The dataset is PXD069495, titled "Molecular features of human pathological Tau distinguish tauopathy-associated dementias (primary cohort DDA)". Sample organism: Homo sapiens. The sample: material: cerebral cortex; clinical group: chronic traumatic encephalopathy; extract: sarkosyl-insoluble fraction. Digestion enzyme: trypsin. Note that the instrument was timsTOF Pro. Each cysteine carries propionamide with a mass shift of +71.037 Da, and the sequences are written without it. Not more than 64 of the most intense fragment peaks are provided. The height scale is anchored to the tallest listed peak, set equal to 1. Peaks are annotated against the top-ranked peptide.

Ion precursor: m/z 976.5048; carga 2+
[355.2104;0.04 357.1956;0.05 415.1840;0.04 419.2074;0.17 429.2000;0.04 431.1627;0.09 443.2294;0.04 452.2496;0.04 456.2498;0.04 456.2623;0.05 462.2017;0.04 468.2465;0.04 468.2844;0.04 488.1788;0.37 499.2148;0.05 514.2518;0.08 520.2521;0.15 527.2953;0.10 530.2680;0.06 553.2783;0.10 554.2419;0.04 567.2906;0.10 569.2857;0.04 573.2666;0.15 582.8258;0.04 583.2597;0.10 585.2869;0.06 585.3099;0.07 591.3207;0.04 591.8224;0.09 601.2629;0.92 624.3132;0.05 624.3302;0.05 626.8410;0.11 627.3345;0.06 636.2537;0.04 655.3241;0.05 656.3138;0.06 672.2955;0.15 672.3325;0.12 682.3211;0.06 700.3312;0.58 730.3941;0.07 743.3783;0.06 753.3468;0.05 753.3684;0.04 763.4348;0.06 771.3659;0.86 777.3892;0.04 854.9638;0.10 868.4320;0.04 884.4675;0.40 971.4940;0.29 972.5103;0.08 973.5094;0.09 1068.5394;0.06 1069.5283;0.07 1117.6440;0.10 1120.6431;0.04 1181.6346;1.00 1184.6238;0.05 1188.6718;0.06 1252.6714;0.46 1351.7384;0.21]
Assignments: 419.2074 -> y3 +PM(ox)R, 520.2521 -> y4 +T, 730.3941 -> y6 +PL, 884.4675 -> y8 +PG, 971.4940 -> y9 +S, 1181.6346 -> y11 +PI, 591.3207 -> y11^2, 1252.6714 -> y12 +A, 626.8410 -> y12^2, 1351.7384 -> y13 +V, 431.1627 -> b3 +DEW, 488.1788 -> b4 +G, 601.2629 -> b5 +L, 700.3312 -> b6 +V, 771.3659 -> b7 +A, 1068.5394 -> b10 +PIS, 355.2104 -> y3-64, 1117.6440 -> y11-64, 1188.6718 -> y12-64, 682.3211 -> b6-18, 573.2666 -> a5, 672.3325 -> a6, 743.3783 -> a7, 357.1956 -> int(WGL), 452.2496 -> int(PISPG), 456.2623 -> int(WGLV)
Proposed peptides:
1) DEWGLVAPISPGPLTPM(ox)R, 0.99
Molecular formula: C88H138N22O26S | Calculated mass: 1950.9873 Da | Precursor error: +3.9 ppm | Matched intensity: 74% | Bonds covered: 10 of 17 | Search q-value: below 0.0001